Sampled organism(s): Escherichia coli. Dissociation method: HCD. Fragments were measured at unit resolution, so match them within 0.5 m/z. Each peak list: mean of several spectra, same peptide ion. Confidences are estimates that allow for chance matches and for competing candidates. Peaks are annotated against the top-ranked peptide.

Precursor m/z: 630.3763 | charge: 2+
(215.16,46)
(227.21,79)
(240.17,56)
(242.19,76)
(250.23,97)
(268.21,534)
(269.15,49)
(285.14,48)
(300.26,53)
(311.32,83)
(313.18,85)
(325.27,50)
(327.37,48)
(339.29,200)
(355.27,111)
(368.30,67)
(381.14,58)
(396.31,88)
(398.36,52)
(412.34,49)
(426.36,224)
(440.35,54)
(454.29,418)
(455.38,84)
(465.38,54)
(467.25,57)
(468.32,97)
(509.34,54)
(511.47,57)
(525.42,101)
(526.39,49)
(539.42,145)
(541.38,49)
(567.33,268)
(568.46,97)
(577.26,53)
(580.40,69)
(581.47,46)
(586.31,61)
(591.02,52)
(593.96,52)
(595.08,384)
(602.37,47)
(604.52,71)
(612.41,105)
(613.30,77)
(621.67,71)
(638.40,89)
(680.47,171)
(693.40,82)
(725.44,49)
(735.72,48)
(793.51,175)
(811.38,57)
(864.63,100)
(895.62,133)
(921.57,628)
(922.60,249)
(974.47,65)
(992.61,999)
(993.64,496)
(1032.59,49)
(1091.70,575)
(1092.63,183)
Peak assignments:
| m/z | ion |
|---|---|
| 680.47 | y5 |
| 793.51 | y6 |
| 864.63 | y7 |
| 921.57 | y8 |
| 992.61 | y9 |
| 1091.70 | y10 |
| 595.08 | y11²⁺ |
| 268.21 | b3 |
| 339.29 | b4 |
| 396.31 | b5 |
| 467.25 | b6 |
| 580.40 | b7 |
| 250.23 | b3-H2O |
| 240.17 | a3 |
| 311.32 | a4 |
| 368.30 | a5 |
| 922.60 | y8 isotope |
| 993.64 | y9 isotope |
| 1092.63 | y10 isotope |
Top hit: APVAGALL(+6.02)IWDK - 0.90 / APVAGALIL(+6.02)WDK - 0.05
The peaks leave doubt about the order of one residue pair.
Mods: a heavy SILAC label on L8
Formula: C54[13C]6H96N14O15
Explained intensity: 58%
Bonds covered: 7 of 11
Taxon: Escherichia coli